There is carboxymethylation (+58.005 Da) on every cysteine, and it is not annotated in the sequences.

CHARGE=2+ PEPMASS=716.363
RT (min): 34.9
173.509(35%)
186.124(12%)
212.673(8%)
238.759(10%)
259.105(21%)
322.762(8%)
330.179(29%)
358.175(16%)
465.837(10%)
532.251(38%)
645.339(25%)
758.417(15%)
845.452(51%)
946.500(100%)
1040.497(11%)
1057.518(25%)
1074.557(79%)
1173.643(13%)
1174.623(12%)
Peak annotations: b3 (259.105), a4 (330.179), b4 (358.175), y4 (532.251), y5 (645.339), y6 (758.417), y7 (845.452), y8 (946.500), y9-NH3 (1057.518), y9 (1074.557), y10 (1173.643)
Proposed peptide: GSNVQTSLINENR, 0.99
Matched intensity: 79% | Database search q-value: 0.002 | Species: Mytilus edulis | Peptide ends: one end was not made by the enzyme | Order not fixed by the main ion series: G1-N3, N10-R13

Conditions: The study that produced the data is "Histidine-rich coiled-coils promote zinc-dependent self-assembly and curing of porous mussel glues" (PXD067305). Sample: Mytilus edulis. Gel bands reduced with DTT, alkylated with iodoacetic acid, trypsin digested; nano-LC on Acclaim PepMap C18, 3 h 2-35% acetonitrile gradient; Orbitrap Fusion, MS1 120,000 resolution, HCD MS2 at top speed. Proteins were digested with trypsin. The spectra were recorded on Orbitrap Fusion.